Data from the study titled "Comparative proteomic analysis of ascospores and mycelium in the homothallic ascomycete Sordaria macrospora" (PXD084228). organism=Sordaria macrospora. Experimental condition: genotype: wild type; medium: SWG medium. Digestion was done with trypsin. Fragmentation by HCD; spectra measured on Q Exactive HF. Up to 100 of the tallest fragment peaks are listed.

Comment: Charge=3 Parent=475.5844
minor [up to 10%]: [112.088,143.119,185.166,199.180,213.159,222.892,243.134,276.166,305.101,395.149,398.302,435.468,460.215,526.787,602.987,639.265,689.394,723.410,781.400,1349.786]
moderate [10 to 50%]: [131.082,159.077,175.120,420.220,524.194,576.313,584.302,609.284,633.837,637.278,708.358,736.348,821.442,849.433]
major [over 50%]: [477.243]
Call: SAVDEIVLVGGSTR, carrying a sodium ion in place of a proton (+21.982 Da) at an undetermined site - 0.90
Source protein: non-chaperonin molecular chaperone ATPase (SMACR_04972, A0A8S8ZGD3)
Position in protein: 418-431
Organism: Sordaria macrospora
Precursor neutral mass: 1423.731 Da
Ions assigned: 112.088 (immonium R-NH3), 131.082 (a2), 159.077 (b2), 175.120 (y1), 185.166 (internal-IV-CO), 213.159 (internal-IV), 276.166 (y2), 420.220 (y4), 460.215 (y5-NH3), 477.243 (y5), 524.194 (b5), 526.787 (y10^2+), 576.313 (y6), 584.302 (y11^2+), 609.284 (a6), 633.837 (y12^2+), 637.278 (b6), 689.394 (y7), 708.358 (a7), 736.348 (b7), 821.442 (a8), 849.433 (b8)